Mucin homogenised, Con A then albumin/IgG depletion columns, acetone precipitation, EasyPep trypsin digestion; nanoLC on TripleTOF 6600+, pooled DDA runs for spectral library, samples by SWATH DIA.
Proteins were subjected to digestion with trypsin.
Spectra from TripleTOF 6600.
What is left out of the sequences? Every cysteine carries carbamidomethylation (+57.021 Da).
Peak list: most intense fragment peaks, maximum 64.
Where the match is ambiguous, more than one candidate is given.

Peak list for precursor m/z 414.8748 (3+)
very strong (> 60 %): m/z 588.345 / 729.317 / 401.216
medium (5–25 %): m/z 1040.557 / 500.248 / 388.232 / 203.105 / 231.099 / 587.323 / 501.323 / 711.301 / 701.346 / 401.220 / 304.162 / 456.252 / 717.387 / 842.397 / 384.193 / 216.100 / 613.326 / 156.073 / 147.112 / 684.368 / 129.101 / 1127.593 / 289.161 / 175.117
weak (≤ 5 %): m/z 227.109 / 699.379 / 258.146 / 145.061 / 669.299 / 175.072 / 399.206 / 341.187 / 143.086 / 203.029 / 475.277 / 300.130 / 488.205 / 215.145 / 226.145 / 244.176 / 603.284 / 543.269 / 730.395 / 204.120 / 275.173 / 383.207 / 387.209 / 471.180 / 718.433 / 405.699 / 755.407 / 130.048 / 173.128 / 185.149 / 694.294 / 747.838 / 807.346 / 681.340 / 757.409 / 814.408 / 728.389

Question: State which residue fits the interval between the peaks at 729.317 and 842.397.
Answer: Gap 113.080: leucine or isoleucine (L/I), residue mass 113.084.

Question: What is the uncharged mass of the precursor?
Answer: A neutral mass of 1241.603 Da follows from (m/z − 1.00728) × 3.

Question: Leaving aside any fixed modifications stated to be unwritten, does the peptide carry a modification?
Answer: No modifications to list.

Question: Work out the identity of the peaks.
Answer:
int. SG: 145.061
a2: 175.072
y1: 175.117
int. SGI: 258.146
y2: 304.162
y3-H2O: 383.207
y3-NH3: 384.193
y3: 401.216
y8++: 456.252
b4-NH3: 471.180
b4: 488.205
b7-H2O: 711.301
b7: 729.317
y7: 755.407
a8: 814.408
b8: 842.397
y9: 1040.557
y10: 1127.593

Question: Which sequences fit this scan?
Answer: DSERPSGIPER [99%]

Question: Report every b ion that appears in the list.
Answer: b4, b7 and b8.